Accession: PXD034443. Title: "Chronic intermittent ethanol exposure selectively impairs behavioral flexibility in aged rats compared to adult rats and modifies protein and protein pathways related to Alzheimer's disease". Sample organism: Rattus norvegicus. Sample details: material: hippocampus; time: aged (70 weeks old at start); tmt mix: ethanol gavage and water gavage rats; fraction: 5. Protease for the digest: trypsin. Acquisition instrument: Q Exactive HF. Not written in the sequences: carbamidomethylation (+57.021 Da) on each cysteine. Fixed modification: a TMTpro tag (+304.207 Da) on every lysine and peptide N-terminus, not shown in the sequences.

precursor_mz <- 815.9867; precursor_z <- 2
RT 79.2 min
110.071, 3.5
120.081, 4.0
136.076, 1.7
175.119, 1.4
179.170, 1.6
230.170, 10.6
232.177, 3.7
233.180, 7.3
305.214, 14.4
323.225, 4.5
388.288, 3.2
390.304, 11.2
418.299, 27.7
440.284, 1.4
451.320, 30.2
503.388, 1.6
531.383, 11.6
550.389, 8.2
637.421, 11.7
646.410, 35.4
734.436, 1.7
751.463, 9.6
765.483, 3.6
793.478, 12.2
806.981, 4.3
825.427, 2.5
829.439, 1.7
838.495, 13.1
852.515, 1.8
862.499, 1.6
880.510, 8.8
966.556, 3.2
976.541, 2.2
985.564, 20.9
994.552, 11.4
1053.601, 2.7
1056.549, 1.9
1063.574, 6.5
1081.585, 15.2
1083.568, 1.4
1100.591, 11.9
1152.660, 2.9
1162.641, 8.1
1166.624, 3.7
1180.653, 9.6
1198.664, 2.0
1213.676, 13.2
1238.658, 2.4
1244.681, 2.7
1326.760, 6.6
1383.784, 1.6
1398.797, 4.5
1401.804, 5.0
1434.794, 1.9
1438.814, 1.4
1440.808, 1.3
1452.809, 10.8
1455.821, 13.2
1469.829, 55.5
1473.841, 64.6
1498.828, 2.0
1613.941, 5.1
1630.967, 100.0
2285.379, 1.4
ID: LLDFSNSVK
Reliability: very high, 99%
Other contenders: -
Calculated monoisotopic mass: 1629.9587 Da
Share of listed intensity explained: 64%
From protein: Plastin-3 (Pls3, F1LPK7)
Measured neutral mass: 1629.959 Da
Assignments: 451.320 y1 +K, 550.389 y2 +V, 637.421 y3 +S, 751.463 y4 +N, 838.495 y5 +S, 985.564 y6 +F, 1100.591 y7 +D, 1213.676 y8 +L, 418.299 b1 +L, 531.383 b2 +L, 646.410 b3 +D, 793.478 b4 +F, 880.510 b5 +S, 994.552 b6 +N, 1081.585 b7 +S, 1180.653 b8 +V, 734.436 y4-NH3, 1083.568 y7-NH3, 862.499 b5-H2O, 976.541 b6-H2O, 1063.574 b7-H2O, 1162.641 b8-H2O, 390.304 a1, 503.388 a2, 765.483 a4, 852.515 a5, 966.556 a6, 1152.660 a8, 806.981 parent-H2O^2, 1630.967 parent, 120.081 Imm-F, 305.214 intact tag